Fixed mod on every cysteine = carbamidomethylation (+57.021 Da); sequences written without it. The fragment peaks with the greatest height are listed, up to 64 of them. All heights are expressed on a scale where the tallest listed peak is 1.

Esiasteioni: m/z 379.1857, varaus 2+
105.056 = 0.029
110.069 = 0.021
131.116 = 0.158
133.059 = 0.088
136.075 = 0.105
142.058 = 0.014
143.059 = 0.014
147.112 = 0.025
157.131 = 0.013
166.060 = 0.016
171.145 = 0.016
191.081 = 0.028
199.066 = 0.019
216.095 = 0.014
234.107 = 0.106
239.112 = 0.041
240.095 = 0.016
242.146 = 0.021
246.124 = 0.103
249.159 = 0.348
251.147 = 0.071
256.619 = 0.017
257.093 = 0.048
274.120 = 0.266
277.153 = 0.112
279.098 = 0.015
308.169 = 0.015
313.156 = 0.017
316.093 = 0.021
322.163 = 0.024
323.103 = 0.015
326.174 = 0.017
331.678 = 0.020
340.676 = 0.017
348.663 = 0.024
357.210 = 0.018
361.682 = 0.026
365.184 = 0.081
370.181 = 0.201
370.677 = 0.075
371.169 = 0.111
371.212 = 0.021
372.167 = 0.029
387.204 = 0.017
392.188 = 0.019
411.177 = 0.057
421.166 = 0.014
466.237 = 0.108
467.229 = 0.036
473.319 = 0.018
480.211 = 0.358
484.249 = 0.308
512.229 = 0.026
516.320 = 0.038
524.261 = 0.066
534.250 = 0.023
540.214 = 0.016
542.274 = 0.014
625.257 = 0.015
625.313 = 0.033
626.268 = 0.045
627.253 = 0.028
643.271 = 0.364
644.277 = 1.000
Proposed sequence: AMAHEAK
Reliability: more likely than not
Could also be: n/a
Observed mass: 756.357 Da
Identified fragments: 110.069 H immonium, 147.112 y1, 246.124 a3, 274.120 b3, 370.181 p-H2O^2, 411.177 b4, 466.237 y4-H2O, 467.229 y4-NH3, 484.249 y4, 540.214 b5

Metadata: Species sampled: Homo sapiens. Conditions of this sample: strain: HepaRG; material: differentiated HepaRG cells; genotype: vector control. The sample was digested using trypsin. Instrument: 6550 iFunnel Q-TOF LC/MS.